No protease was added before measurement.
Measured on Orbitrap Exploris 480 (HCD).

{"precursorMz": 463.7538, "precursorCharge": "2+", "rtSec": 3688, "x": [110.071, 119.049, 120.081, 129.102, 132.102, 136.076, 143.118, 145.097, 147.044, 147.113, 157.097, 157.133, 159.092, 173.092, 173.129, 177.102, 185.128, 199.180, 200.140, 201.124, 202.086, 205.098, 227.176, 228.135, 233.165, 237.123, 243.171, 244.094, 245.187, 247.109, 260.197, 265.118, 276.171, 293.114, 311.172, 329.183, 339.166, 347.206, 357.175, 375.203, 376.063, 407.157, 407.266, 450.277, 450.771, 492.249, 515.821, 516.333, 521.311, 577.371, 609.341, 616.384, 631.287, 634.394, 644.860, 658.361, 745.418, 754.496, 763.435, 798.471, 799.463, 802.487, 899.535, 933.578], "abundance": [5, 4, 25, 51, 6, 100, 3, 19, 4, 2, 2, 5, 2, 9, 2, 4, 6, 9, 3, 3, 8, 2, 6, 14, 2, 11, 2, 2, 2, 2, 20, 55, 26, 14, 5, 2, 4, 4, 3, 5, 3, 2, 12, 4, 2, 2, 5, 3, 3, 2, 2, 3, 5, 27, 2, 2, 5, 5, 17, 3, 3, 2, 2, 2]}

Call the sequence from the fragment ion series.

Neutral precursor mass: 925.493 Da, from m/z 463.7538 at charge 2+.

y ions read from the C-terminal end; the starting point is water plus a proton (19.018):
y1 132.102: +113.084 = L/I
y2 260.197: +128.095 = K
y3 407.266: +147.069 = F
y5 577.371: +170.105 = possibly A + V, or G + L/I
y6 634.394: +57.023 = G
y7 763.435: +129.041 = E
Delta (MH+ - last y): 163.07 = Y

b series read N-terminus first; origin at a proton (1.007):
b2 293.114: +292.107 = possibly E + Y
b ion 407.157: +114.043 = tentatively N, or G + G

Given the precursor mass, the b ion at 407.157 and the y ion at 577.371 break bonds that are 57.02 apart: G
Given the precursor mass, the b ion at 407.157 and the y ion at 407.266 break bonds that are 113.08 apart: L/I

The matching sequence is YEGGIFKI, which has a calculated mass of 925.491 Da. The steps do not tell L from I, so the letters chosen there are not shown by the ladders.

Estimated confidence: 99%
Fragment assignments: immonium F 120.081, y1 132.102, immonium Y 136.076, int GGI 228.135, y2-NH3 243.171, int EGG 244.094, y2 260.197, a2 265.118, int FK 276.171, b2 293.114, int EGGI 357.175, int GGIF 375.203, b4 407.157, y3 407.266, y5 577.371, y6 634.394, y7-H2O 745.418, y7 763.435